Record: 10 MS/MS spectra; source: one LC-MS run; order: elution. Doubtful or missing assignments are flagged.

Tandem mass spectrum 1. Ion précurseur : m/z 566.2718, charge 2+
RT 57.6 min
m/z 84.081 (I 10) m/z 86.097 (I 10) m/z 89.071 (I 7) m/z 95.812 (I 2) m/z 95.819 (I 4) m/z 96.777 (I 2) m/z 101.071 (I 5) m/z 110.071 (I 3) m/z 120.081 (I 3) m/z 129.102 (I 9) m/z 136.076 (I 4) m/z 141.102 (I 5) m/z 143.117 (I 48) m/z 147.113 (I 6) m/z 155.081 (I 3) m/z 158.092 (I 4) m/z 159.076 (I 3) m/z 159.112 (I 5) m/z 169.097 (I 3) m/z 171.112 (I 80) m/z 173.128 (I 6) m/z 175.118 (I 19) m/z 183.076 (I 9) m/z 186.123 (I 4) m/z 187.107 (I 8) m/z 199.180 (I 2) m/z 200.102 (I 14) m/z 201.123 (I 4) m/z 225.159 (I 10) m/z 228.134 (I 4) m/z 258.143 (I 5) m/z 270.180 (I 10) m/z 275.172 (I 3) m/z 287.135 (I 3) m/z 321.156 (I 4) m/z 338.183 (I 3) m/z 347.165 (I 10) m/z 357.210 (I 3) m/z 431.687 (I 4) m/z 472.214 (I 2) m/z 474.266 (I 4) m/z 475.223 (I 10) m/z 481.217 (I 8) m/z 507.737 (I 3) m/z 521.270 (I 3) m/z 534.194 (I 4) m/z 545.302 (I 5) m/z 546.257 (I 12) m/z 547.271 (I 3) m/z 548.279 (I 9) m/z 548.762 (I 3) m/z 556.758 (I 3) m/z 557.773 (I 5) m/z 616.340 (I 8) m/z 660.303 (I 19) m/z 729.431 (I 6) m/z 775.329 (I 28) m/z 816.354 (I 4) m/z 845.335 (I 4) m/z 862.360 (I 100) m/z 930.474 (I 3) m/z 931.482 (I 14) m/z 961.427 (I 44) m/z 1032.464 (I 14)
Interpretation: VAVSDNAQGS[Formyl]R
Estimated confidence: very likely
PTMs: formylation on S10
Mass error: -2.3 ppm
Ions assigned: y1 = 175.118, y3 = 347.165, y4 = 475.223, y5 = 546.257, y6 = 660.303, y7 = 775.329, y8 = 862.360, y8²⁺ = 431.687, y9 = 961.427, y9²⁺ = 481.217, y10 = 1032.464, b2 = 171.112, b3 = 270.180, b4 = 357.210, y1-NH3 = 158.092, y8-NH3 = 845.335, y9-H2O²⁺ = 472.214, a2 = 143.117, internal VS-CO = 159.112, internal VS-H2O = 169.097, internal VS = 187.107, internal AQ = 200.102, internal AVS = 258.143, imm Q = 101.071

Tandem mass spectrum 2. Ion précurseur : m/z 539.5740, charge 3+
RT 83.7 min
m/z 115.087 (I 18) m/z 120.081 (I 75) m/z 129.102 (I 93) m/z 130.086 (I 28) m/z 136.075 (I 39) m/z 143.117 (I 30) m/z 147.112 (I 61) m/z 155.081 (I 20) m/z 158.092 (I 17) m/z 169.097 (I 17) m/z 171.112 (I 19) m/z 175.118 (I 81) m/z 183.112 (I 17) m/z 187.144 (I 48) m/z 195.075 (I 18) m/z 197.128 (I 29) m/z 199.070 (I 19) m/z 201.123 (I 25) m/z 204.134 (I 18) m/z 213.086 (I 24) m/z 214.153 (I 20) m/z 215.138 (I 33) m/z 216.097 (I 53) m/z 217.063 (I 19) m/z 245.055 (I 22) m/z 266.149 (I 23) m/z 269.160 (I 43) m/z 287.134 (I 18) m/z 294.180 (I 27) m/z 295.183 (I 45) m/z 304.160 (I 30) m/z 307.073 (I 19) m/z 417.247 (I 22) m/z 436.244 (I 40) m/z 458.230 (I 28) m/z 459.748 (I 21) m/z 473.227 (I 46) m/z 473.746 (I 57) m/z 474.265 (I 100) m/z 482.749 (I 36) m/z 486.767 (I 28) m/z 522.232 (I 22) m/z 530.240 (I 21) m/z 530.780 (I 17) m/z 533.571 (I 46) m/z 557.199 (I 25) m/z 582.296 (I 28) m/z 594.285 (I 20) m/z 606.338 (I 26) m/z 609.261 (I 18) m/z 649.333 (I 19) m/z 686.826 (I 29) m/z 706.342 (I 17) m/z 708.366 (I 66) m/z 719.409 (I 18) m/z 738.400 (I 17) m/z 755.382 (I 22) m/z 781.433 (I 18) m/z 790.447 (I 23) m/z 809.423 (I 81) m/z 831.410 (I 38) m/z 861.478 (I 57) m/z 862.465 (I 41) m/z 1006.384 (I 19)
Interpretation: M[Oxidation]D[Dehydrated]PGSAFGTGSHPTTR
Estimated confidence: long shot
Ions assigned: y1 = 175.118, y4 = 474.265, y7 = 755.382, y14²⁺ = 686.826, b2 = 245.055, b6 = 557.199, b11 = 1006.384, y1-NH3 = 158.092, y5-NH3 = 594.285, a2 = 217.063, precursor-H2O³⁺ = 533.571, internal GSA = 216.097, imm F = 120.081

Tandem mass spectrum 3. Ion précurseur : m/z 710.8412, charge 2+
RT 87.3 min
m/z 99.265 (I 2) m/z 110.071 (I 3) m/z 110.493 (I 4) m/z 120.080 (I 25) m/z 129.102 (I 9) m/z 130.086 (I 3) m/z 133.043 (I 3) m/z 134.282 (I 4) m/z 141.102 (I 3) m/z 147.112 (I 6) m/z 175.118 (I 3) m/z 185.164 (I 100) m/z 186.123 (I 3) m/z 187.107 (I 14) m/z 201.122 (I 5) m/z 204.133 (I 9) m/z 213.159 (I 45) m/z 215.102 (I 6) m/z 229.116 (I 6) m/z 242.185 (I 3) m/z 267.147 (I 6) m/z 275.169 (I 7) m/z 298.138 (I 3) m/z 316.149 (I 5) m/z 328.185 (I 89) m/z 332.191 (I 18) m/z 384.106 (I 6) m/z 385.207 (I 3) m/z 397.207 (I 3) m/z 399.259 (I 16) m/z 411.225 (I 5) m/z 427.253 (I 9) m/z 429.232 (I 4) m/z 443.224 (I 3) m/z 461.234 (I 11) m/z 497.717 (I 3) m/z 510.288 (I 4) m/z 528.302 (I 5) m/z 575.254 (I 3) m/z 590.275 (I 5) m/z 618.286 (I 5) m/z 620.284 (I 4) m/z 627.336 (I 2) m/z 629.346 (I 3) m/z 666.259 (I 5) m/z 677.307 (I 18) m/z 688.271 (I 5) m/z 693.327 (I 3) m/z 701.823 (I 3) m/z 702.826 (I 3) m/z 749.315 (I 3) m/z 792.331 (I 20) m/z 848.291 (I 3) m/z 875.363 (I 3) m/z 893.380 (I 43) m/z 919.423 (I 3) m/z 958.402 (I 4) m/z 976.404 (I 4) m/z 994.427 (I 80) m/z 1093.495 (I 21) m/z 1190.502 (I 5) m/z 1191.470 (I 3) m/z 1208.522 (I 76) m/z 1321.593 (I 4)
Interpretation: VIDTWTE[Carbamidomethyl]TNER
Estimated confidence: long shot
Lower-ranked matches: VIDTWTETNE[Carbamidomethyl]R, long shot
Too few site-determining ions to place the modification firmly.
Ions assigned (top candidate): y1 = 175.118, y8 = 1093.495, y9 = 1208.522, y10 = 1321.593, b2 = 213.159, b3 = 328.185, b4 = 429.232, y9-H2O = 1190.502, b4-H2O = 411.225, a2 = 185.164, precursor-H2O²⁺ = 701.823, internal ID-CO = 201.122, internal ID = 229.116

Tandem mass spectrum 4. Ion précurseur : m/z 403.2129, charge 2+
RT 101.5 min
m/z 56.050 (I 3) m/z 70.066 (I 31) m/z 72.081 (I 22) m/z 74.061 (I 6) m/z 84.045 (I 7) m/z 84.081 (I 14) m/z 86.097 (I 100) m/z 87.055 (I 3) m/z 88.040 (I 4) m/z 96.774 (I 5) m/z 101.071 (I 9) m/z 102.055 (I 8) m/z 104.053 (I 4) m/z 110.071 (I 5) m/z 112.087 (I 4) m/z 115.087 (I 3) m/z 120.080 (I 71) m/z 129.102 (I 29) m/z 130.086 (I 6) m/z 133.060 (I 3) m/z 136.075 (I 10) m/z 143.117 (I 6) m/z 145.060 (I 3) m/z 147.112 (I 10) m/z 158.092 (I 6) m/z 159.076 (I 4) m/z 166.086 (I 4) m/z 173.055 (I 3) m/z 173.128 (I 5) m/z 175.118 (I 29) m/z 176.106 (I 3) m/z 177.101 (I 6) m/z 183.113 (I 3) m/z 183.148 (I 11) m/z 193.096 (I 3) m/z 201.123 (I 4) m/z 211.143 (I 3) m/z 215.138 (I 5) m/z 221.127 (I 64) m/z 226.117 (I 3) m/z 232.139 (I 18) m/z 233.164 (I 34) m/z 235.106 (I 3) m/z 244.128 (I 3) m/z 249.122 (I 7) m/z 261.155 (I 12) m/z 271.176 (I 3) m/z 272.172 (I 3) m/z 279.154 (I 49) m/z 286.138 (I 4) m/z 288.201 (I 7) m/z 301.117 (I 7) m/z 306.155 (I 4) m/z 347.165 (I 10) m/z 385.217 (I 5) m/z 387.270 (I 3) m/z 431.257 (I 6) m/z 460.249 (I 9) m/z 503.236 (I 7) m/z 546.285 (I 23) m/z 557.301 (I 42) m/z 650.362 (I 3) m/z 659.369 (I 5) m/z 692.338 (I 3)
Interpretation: TFPIN[Deamidated]GR
Estimated confidence: near certain
PTMs: deamidation on N5
Mass error: -2.2 ppm
Ions assigned: y1 = 175.118, y2 = 232.139, y3 = 347.165, y4 = 460.249, y5 = 557.301, y5²⁺ = 279.154, b2 = 249.122, y1-NH3 = 158.092, a1 = 74.061, a2 = 221.127, internal N[Deamidated]G-CO = 145.060, internal N[Deamidated]G = 173.055, internal PI-CO = 183.148, internal PI = 211.143, internal IN[Deamidated]G = 286.138, imm P = 70.066, imm L/I = 86.097, imm R-NH3 = 112.087, imm F = 120.080

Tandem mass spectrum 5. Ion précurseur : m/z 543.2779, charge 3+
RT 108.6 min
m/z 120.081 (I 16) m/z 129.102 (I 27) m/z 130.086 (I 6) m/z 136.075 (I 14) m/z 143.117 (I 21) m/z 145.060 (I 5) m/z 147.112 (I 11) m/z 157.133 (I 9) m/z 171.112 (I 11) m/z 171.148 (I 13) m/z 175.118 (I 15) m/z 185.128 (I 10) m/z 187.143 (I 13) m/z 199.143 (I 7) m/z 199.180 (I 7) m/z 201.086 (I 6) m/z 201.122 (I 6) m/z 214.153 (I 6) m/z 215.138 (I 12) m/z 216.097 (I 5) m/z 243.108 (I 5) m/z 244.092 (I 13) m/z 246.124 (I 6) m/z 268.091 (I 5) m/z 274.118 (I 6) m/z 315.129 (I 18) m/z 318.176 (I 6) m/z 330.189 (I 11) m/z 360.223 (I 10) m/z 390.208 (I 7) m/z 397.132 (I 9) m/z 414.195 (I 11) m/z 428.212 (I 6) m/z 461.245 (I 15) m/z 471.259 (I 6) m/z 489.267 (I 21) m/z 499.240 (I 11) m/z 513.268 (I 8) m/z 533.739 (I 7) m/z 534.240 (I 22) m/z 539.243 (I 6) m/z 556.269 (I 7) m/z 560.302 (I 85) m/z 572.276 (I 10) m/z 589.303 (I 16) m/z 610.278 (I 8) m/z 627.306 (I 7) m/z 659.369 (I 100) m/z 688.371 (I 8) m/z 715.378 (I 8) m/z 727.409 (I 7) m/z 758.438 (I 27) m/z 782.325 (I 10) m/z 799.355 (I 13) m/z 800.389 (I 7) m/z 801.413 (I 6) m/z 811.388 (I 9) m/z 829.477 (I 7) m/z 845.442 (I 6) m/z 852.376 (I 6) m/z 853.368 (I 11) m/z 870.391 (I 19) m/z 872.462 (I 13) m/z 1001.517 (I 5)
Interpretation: IAENAGAN[Deamidated]GAVVAENVK
Estimated confidence: very likely
PTMs: deamidation on N8
Mass error: -5.8 ppm
Ions assigned: y1 = 147.112, y3 = 360.223, y4 = 489.267, y5 = 560.302, y6 = 659.369, y6²⁺ = 330.189, y7 = 758.438, y8 = 829.477, y10 = 1001.517, b2 = 185.128, b4 = 428.212, b6 = 556.269, b7 = 627.306, b9 = 799.355, b10 = 870.391, y1-H2O = 129.102, y1-NH3 = 130.086, y4-H2O = 471.259, b6-NH3 = 539.243, b7-NH3 = 610.278, b9-NH3 = 782.325, b10-H2O = 852.376, b10-NH3 = 853.368, a2 = 157.133, internal AV-CO = 143.117, internal AV = 171.112, internal VV-CO = 171.148, internal VV = 199.143, internal AE = 201.086, internal EN-CO = 216.097, internal NAG = 243.108, internal EN = 244.092, internal AEN = 315.129, internal VAEN = 414.195

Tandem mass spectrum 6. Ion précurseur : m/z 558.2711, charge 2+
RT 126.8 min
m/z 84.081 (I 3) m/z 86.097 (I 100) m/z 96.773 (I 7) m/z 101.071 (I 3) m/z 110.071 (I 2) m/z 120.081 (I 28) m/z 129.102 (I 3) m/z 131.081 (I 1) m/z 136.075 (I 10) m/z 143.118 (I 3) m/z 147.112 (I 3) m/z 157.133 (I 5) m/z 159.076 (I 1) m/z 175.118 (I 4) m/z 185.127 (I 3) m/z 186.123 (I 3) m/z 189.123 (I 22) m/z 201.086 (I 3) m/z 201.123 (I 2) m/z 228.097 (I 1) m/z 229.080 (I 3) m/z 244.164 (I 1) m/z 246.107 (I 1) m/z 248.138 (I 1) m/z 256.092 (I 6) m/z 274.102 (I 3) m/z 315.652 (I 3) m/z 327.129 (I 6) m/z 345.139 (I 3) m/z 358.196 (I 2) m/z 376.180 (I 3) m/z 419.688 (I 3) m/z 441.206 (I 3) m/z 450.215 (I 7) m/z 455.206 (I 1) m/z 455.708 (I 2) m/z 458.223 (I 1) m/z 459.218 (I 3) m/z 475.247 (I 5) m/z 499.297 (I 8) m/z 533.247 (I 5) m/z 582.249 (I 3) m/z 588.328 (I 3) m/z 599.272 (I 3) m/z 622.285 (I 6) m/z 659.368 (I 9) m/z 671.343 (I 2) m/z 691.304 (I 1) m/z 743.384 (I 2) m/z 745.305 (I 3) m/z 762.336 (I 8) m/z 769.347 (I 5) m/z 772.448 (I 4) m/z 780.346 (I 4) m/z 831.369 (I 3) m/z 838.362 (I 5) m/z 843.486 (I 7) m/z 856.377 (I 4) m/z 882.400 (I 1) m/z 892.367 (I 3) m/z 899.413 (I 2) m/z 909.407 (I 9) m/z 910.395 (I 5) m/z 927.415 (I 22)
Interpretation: GSK[Carbamidomethyl]EYFSAIG
Estimated confidence: long shot
Lower-ranked matches: [Carbamidomethyl]-GSKEYFSAIG, long shot; GSKE[Carbamidomethyl]YFSAIG, long shot
Too few site-determining ions to place the modification firmly.
Ions assigned (top candidate): y2 = 189.123, b4 = 459.218, b5 = 622.285, b6 = 769.347, b7 = 856.377, b8 = 927.415, b4-H2O = 441.206, b7-H2O = 838.362, b7-H2O²⁺ = 419.688, b8-H2O = 909.407, b8-NH3 = 910.395, b8-H2O²⁺ = 455.206, internal SA-CO = 131.081, internal AI-CO = 157.133, internal SA = 159.076, internal AI = 185.127, imm L/I = 86.097, imm F = 120.081, imm Y = 136.075

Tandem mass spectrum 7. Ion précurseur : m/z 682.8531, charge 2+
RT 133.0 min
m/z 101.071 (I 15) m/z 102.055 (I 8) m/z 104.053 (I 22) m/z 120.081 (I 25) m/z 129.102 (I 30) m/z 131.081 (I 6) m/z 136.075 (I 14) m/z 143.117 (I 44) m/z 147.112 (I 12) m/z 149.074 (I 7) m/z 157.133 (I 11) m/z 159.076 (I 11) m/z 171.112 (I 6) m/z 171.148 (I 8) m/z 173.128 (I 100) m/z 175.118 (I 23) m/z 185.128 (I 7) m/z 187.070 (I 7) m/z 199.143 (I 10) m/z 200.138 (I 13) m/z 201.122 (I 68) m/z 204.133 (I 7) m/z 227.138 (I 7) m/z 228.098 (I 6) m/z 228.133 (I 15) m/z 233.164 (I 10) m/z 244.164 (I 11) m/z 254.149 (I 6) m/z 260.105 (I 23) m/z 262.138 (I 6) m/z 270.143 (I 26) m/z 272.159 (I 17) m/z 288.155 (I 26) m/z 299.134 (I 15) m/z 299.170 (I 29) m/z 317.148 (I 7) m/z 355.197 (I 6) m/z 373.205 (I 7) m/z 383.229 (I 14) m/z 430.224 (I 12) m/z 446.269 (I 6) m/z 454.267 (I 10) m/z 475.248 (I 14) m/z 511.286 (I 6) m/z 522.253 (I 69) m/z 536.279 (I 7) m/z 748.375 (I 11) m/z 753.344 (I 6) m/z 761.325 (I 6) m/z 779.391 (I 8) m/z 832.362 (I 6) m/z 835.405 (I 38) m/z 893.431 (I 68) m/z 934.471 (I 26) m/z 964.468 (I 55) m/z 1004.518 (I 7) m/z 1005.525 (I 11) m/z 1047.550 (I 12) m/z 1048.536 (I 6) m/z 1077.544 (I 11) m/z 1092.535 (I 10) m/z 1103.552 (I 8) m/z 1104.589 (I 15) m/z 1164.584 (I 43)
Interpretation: SASALVSC[Carbamidomethyl]AATVAR selected as M+1
Estimated confidence: near certain
PTMs: carbamidomethylation on C8
Ions assigned: y1 = 175.118, y4 = 446.269, y7 = 748.375, y8 = 835.405, y9 = 934.471, y10 = 1047.550, b2 = 159.076, b4 = 317.148, b5 = 430.224, b3-H2O = 228.098, b4-H2O = 299.134, b6-H2O = 511.286, a2 = 131.081

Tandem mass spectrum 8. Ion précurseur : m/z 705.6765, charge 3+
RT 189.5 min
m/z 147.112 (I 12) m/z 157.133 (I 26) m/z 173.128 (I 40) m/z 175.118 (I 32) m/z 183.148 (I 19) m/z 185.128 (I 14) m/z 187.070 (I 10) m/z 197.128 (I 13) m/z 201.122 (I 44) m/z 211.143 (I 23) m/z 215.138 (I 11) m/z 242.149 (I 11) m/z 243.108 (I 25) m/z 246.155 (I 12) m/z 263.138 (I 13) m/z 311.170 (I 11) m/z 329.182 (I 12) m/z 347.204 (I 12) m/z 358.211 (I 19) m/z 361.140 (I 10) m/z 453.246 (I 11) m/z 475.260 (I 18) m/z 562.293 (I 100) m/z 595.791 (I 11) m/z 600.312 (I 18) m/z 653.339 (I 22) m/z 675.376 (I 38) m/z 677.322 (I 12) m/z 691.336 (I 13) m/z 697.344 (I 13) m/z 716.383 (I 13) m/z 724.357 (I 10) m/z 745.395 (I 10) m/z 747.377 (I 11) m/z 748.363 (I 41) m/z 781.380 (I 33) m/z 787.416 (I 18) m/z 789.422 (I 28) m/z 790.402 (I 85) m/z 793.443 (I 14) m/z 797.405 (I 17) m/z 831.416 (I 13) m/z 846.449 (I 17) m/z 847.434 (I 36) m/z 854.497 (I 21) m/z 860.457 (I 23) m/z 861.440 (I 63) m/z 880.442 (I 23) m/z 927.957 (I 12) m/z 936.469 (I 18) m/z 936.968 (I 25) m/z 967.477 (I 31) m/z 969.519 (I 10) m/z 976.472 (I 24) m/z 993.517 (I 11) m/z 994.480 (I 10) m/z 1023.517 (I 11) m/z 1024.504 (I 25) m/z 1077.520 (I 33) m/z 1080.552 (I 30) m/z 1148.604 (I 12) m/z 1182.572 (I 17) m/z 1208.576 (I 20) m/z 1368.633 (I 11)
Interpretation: GGQPLFFGEGTYAN[Deamidated]LSQTAR
Estimated confidence: near certain
PTMs: deamidation on N14
Mass error: +0.4 ppm
Ions assigned: y1 = 175.118, y2 = 246.155, y3 = 347.204, y4 = 475.260, y5 = 562.293, y6 = 675.376, y7 = 790.402, y8 = 861.440, y9 = 1024.504, y11 = 1182.572, y13 = 1368.633, b3 = 243.108, b5 = 453.246, b6 = 600.312, b7 = 747.377, y17-H2O²⁺ = 927.957, internal LSQ-H2O = 311.170, internal LSQ = 329.182, internal PLF = 358.211

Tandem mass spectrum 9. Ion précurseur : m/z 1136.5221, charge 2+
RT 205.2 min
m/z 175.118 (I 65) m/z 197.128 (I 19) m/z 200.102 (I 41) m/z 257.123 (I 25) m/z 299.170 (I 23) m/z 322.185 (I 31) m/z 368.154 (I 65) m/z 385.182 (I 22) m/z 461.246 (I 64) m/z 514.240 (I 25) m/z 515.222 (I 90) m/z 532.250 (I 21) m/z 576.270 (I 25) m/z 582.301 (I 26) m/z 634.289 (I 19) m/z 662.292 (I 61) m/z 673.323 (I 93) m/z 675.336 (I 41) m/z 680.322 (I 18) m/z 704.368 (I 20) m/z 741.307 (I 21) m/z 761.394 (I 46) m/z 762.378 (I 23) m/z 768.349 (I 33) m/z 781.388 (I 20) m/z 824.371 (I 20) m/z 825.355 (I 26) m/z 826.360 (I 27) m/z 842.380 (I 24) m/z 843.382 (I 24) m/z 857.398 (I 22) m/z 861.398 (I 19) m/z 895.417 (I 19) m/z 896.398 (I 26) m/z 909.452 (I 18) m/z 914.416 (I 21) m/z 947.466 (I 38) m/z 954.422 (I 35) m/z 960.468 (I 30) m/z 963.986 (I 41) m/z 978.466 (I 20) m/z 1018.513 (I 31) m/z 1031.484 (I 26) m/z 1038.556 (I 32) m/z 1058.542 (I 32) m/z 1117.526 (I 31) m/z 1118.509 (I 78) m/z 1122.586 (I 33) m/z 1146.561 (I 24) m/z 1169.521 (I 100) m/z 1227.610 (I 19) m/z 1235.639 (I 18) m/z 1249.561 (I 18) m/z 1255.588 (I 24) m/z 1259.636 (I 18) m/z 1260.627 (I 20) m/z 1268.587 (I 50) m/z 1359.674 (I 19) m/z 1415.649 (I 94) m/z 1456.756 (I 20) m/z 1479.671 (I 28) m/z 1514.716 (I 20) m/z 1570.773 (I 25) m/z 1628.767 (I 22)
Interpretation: VSVENDNVFVSQWTETDFR
Estimated confidence: near certain
PTMs: none
Mass error: -6.5 ppm
Ions assigned: y1 = 175.118, y2 = 322.185, y6 = 768.349, y7 = 954.422, y9 = 1169.521, y10 = 1268.587, y11 = 1415.649, y12 = 1514.716, y13 = 1628.767, b8 = 857.398, b7-NH3 = 741.307

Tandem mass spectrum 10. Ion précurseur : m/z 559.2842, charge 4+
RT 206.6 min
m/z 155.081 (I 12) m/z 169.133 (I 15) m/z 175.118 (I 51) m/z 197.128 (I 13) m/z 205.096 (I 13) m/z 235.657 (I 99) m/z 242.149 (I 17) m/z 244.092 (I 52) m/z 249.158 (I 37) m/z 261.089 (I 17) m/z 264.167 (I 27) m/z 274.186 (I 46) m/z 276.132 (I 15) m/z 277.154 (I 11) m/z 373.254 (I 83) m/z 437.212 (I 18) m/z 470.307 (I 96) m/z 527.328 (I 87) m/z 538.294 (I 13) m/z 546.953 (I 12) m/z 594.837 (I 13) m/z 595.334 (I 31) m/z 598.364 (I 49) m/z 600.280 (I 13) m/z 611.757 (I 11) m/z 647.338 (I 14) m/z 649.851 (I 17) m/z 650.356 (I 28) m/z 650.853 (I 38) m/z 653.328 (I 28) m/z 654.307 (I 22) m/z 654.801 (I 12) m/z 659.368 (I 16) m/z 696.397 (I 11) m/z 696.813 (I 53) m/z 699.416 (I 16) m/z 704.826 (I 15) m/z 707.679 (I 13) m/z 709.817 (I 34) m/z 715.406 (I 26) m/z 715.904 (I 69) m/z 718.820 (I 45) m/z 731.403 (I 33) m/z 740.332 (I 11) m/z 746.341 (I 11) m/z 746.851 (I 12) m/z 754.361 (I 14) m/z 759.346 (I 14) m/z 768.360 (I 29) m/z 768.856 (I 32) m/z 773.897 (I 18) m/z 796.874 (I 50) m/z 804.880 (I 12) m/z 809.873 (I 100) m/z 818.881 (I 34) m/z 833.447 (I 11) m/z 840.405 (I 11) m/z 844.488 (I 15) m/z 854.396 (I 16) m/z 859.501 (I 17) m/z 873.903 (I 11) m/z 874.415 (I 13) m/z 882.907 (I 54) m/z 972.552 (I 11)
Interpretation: LYYTFPVGENLTVTAGPVVR plus a calcium ion in place of two protons (+37.947 Da), site not determined
Estimated confidence: very likely
Ions assigned: y1 = 175.118, y2 = 274.186, y3 = 373.254, y4 = 470.307, y4²⁺ = 235.657, y5 = 527.328, y5²⁺ = 264.167, y6 = 598.364, y7 = 699.416, y15²⁺ = 773.897, b2 = 277.154, a2 = 249.158

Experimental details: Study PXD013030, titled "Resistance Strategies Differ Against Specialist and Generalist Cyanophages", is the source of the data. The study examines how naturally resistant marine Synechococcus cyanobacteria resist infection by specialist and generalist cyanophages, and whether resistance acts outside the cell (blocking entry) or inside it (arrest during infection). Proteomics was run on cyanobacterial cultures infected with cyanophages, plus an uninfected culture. Sample conditions: organism: Synechococcus; treatment: cyanophage infection. Proteolysis: trypsin. Precursors were fragmented using HCD; instrument: Q Exactive.